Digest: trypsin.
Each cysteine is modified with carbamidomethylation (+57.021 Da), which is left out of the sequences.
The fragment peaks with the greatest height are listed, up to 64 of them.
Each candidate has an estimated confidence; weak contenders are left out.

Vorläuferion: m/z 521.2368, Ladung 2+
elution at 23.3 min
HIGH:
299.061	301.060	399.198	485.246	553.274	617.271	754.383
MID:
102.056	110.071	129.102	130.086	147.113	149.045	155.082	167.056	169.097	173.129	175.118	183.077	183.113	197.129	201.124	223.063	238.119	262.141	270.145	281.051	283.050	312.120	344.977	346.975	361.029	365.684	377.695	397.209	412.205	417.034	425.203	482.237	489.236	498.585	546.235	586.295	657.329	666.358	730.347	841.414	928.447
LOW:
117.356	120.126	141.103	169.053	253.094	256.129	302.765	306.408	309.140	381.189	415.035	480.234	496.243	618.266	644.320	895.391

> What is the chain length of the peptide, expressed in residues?
A total of 9 residues.

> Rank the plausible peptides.
[Gln->pyro-Glu]-QAEIAM[Oxidation]HDK (99%)

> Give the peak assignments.
102.056  imm. E
110.071  imm. H
129.102  y1-18
130.086  y1-17
147.113  y1
155.082  a2
183.077  b2
262.141  y2
309.140  y5(2+)
312.120  b3
365.684  y6(2+)
381.189  y3-18
397.209  a4
399.198  y3
425.203  b4
482.237  y4-64
489.236  p-64(2+)
496.243  b5
546.235  y4
553.274  y5-64
617.271  y5
666.358  y6-64
730.347  y6